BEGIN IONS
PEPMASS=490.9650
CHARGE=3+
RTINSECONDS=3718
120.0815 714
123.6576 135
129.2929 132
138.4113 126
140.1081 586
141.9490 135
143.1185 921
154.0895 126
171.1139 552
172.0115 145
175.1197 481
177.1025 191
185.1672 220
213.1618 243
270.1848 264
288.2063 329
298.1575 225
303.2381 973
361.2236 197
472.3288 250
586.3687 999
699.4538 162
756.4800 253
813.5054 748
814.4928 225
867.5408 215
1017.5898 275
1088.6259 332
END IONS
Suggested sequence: AVVLAGFGGLNK[Propionyl]LR
Probability: 90%
Modified residues: propionylation on K12
Precursor error: +0.9 ppm
Explained intensity: 66%
Bonds covered: 11 of 13
From protein: Synaptic vesicle membrane protein VAT-1 homolog-like (VAT1L, Q9HCJ6)
Protein's organism: Homo sapiens
Peak labels:
586.3687 y4
143.1185 a2
813.5054 y7
120.0815 Imm-F
171.1139 b2
175.1197 y1
1088.6259 y10
288.2063 y2
1017.5898 y9
270.1848 b3
756.4800 y6
472.3288 y3
213.1618 VL internal
185.1672 VL-CO internal
699.4538 y5

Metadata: Biological source: Homo sapiens. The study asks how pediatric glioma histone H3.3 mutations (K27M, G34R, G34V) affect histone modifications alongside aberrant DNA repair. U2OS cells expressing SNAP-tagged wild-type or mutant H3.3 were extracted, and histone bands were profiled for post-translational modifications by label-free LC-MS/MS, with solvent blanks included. The sample: strain: U2OS; material: cells (histone gel bands from total extract). Protein digestion was performed with trypsin. MS/MS on Q Exactive HF, fragmentation by HCD.